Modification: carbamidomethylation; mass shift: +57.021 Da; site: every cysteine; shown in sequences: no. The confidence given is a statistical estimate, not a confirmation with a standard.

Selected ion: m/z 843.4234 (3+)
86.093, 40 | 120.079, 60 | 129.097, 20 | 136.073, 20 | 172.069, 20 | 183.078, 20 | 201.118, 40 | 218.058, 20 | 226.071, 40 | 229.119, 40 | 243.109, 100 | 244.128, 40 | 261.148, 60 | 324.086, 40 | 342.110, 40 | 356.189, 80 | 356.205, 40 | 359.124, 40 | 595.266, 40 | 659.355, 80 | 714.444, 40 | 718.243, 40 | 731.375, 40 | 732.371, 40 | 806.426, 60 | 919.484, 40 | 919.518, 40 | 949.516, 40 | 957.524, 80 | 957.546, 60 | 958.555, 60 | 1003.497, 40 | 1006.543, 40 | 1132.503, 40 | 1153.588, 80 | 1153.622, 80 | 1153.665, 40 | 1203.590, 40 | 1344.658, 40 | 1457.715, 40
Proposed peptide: NGALISM[Oxidation]ENGEATAFSLFNIQER
P(correct): 90%
Chemical formula: C108H170N30O38S | Backbone bonds with an ion: 9 of 22 | Species: Helicobacter pylori | Neutral mass: 2527.248 Da | Order not shown by the fragments: N1-G2, I5-E11, A12-A14, N19-R23
Peak assignments: F immonium = 120.079, b2 = 172.069, b3 = 243.109, int(ATA) = 244.128, b4 = 356.189, y5 = 659.355, y6 = 806.426, y7 = 919.484, y8 = 1006.543, b11 = 1132.503, y9 = 1153.588

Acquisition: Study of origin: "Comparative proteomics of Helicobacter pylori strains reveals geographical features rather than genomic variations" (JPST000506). Recorded for this sample: organism: Helicobacter pylori. Peptides were produced with trypsin as the protease.